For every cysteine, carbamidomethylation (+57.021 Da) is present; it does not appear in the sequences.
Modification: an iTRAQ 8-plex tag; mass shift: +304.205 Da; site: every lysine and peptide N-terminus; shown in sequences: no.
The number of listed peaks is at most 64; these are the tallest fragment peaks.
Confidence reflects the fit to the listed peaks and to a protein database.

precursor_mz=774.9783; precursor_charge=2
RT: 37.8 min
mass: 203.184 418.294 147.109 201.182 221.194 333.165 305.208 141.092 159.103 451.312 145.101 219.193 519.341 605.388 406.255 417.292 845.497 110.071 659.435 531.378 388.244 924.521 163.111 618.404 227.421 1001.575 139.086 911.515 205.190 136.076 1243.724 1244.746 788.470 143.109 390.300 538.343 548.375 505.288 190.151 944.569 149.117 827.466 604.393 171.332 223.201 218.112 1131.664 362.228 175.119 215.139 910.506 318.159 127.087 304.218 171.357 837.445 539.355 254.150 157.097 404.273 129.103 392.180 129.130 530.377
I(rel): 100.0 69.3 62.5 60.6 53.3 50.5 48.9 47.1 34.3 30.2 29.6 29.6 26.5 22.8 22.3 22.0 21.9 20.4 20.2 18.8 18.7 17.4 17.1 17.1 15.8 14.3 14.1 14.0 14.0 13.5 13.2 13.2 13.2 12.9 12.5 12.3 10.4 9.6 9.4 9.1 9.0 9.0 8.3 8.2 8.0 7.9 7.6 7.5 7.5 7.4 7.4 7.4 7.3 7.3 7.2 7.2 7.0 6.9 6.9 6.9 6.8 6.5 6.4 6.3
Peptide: ILQEGVGPK (near certain)
PTMs: only the fixed ones | Monoisotopic mass: 1547.9497 Da | Cleavages seen: 8 of 8 | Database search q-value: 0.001 | Neutral mass: 1547.942 Da
Ions assigned:
451.312 → y_1 +K
548.375 → y_2 +P
605.388 → y_3 +G
1131.664 → y_8
418.294 → b_1 +I
531.378 → b_2 +L
659.435 → b_3 +Q
788.470 → b_4 +E
845.497 → b_5 +G
944.569 → b_6 +V
1001.575 → b_7 +G
390.300 → a_1
254.150 → int(VGP)
305.208 → whole tag

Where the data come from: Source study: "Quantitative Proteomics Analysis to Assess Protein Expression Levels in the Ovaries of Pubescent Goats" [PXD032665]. Sampled organism(s): Capra hircus. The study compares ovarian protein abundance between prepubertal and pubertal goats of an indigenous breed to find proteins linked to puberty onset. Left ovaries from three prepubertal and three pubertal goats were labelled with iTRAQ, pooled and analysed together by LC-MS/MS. Sample details: strain: Anhui white goat; material: ovary; itraq mix: prepubertal and pubertal ovaries. Digestion enzyme: trypsin. The instrument was Q Exactive HF.